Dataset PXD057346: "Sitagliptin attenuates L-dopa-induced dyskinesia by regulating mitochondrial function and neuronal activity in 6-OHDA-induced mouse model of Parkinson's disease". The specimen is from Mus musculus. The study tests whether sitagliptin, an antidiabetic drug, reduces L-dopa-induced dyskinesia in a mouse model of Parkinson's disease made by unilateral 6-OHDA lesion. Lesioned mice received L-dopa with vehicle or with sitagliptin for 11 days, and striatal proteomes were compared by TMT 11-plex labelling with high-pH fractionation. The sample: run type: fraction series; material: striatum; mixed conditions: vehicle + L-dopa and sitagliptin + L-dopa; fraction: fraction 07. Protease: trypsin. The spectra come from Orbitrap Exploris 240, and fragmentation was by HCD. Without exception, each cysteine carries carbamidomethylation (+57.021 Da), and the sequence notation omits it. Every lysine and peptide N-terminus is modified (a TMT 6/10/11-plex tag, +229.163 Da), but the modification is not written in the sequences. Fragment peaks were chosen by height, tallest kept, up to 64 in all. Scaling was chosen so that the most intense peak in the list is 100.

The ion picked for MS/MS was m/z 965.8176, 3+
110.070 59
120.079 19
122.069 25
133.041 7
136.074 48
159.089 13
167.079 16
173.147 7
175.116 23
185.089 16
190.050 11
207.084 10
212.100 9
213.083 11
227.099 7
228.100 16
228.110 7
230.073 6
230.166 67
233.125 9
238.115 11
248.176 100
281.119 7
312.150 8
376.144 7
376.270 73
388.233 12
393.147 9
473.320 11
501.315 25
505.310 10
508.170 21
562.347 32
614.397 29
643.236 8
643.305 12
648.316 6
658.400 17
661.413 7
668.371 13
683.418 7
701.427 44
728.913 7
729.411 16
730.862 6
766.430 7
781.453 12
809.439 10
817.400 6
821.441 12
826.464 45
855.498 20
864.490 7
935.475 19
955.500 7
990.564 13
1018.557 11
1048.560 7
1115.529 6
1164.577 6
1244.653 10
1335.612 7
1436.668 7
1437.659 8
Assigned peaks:
y1	376.270
y2	562.347
y3	661.413
y4	821.441
y5	935.475
y6	1048.560
b2	388.233
b3	501.315
b4	614.397
b5	701.427
b7	855.498
b8	1018.557
b10	1244.653
b5-H2O	683.418
a3	473.320
a8	990.564
int PYD	376.144
imm. C(cam)	133.041
imm. Y	136.074
imm. W	159.089
cleaved tag	230.166
Best hit: GTILSPGYPEPYDNNLNCVWK - confident, 99%
Chemical formula: C126[13C]8H201N29[15N]2O38S
Matched intensity: 43%
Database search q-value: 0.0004
Taxon: Mus musculus
Residues the ladder does not order: G1-T2, P6-G7, P9-E10, P11-N15